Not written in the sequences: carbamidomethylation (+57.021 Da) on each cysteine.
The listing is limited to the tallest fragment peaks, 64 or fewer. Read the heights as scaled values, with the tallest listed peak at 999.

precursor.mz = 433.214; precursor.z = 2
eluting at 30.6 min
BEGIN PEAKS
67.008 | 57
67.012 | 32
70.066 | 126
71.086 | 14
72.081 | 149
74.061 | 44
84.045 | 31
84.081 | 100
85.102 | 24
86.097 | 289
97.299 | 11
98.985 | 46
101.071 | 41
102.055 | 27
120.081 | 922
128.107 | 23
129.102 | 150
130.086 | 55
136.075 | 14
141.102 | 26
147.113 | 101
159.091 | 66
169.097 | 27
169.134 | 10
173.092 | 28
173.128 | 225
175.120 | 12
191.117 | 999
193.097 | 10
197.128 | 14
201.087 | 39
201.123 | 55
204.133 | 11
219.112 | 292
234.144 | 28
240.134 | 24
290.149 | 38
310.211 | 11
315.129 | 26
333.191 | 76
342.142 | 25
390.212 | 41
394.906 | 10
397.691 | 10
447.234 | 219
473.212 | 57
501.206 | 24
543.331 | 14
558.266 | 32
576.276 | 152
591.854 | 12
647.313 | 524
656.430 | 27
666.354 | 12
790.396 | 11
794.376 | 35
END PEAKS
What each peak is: 84.045 immonium E-H2O; 84.081 immonium K-NH3; 102.055 immonium E; 120.081 immonium F; 129.102 y1-H2O; 130.086 y1-NH3; 147.113 y1; 159.091 immonium W; 173.092 int AE-CO; 191.117 a2; 201.087 int AE; 219.112 b2; 290.149 b3; 315.129 int AEGG; 333.191 y2; 390.212 y3; 397.691 y7(2+); 447.234 y4; 558.266 y5-H2O; 576.276 y5; 647.313 y6; 794.376 y7
Interpretation: AFAEGGWK (99%)
Elemental formula: C41H56N10O11
Monoisotopic mass: 864.4130 Da
Share of listed intensity explained: 72%
Taxon: Toxoplasma gondii
Observed mass: 864.413 Da
Order not fixed by the main ion series: none

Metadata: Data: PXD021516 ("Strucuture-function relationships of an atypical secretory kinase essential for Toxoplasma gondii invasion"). Organism of origin: Toxoplasma gondii GT1. Digested with trypsin. The mass spectrometer was Q Exactive Plus.